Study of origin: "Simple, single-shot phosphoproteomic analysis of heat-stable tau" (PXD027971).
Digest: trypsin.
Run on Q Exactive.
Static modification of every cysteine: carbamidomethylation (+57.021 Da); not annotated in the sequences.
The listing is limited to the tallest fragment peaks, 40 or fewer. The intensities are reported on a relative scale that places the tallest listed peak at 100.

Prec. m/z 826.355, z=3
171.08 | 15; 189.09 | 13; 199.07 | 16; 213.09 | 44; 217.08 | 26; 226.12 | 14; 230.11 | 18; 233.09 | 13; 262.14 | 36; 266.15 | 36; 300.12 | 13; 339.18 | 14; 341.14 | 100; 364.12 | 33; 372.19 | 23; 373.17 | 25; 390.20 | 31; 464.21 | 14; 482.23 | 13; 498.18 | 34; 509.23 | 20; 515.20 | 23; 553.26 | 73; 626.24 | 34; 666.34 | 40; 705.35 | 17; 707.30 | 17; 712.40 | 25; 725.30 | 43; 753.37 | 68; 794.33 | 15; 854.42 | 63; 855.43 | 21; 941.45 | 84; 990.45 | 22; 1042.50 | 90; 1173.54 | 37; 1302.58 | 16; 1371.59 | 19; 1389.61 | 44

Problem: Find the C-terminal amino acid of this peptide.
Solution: K, that is, lysine.

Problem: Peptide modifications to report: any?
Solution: Yes, the peptide is modified: cyclisation to pyroglutamate on the N-terminus and phosphorylation on S8.

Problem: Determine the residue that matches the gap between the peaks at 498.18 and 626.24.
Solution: A gap of 128.06 fits glutamine (Q), residue mass 128.06.

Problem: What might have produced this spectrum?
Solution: {"(-17.03)-QSSPDQVS(+79.97)PVSEMTSTSLYQDK": 0.98}

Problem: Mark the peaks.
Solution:
| m/z | ion |
|---|---|
| 262.14 | y2 |
| 390.20 | y3 |
| 553.26 | y4 |
| 666.34 | y5 |
| 753.37 | y6 |
| 854.42 | y7 |
| 941.45 | y8 |
| 1042.50 | y9 |
| 1173.54 | y10 |
| 1302.58 | y11 |
| 1389.61 | y12 |
| 199.07 | b2 |
| 498.18 | b5 |
| 626.24 | b6 |
| 725.30 | b7 |
| 372.19 | y3-H2O |
| 373.17 | y3-NH3 |
| 1371.59 | y12-H2O |
| 707.30 | b7-H2O |
| 794.33 | b8-H3PO4 |
| 171.08 | a2 |
| 189.09 | TS internal |
| 213.09 | PD internal |
| 217.08 | SE internal |
| 233.09 | MT internal |
| 300.12 | SPD internal |
| 341.14 | PDQ internal |
| 364.12 | VS(+79.97)P internal |

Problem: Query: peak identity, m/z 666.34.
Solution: It is y5 at m/z 666.34: the last 5 residues (LYQDK), charge 1+.

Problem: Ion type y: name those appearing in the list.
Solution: y2, y3, y4, y5, y6, y7, y8, y9, y10, y11 and y12.

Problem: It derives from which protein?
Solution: Microtubule-associated protein 1B (EGK_16567, G7MU92, Macaca mulatta), residues 1436 to 1457; it is shared, with other genes numbering 1.